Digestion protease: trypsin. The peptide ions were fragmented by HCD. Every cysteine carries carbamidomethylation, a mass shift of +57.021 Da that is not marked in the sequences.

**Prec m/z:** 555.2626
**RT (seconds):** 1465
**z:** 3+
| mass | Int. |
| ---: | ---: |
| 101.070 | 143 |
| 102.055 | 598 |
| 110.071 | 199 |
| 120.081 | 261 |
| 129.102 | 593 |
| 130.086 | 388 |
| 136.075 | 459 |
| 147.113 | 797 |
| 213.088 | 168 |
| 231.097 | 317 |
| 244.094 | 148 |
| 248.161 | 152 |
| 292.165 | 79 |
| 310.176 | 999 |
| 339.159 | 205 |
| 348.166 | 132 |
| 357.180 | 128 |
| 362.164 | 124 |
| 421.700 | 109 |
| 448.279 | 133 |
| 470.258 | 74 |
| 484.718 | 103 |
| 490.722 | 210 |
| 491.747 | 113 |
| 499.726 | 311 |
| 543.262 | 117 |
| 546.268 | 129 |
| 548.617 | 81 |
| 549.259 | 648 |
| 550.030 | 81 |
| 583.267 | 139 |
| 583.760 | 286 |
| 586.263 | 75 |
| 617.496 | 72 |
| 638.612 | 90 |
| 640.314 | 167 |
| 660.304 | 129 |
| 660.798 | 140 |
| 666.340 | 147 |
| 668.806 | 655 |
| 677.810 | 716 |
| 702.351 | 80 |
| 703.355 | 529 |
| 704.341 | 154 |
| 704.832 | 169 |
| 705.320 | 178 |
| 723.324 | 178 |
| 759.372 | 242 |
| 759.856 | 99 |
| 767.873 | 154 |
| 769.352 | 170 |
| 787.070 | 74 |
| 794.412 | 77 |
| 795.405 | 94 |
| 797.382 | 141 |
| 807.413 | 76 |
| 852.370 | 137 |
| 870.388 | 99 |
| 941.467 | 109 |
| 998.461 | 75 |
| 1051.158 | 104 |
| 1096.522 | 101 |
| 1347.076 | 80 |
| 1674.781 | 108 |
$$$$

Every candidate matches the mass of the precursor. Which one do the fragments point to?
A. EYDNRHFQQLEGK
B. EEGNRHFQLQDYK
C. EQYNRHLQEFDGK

Chosen: B (EEGNRHFQLQDYK). Count the b and y ions that match: 2 for A, 14 for B and 5 for C.

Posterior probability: 99%
Ion assignments: 310.18 is y(2) | 147.11 is y(1) | 677.81 is b(11)++ | 668.81 is b(11)-H2O++ | 549.26 is prec-H2O+++ | 102.06 is a(1) | 129.10 is y(1)-H2O | 703.36 is y(11)++ | 136.08 is imm. Y | 130.09 is y(1)-NH3 | 231.10 is a(2) | 499.73 is b(8)++ | 120.08 is imm. F | 759.37 is y(12)-NH3++ | 490.72 is b(8)-H2O++ | 110.07 is imm. H | 723.32 is b(6) | 767.87 is y(12)++ | 244.09 is internal-QD | 666.34 is y(5) | 101.07 is imm. Q | 852.37 is b(7)-H2O | 357.18 is internal-LQD | 362.16 is b(6)++ | 941.47 is y(7) | 870.39 is b(7) | 292.17 is y(2)-H2O | 794.41 is y(6) | 586.26 is b(5) | 998.46 is b(8)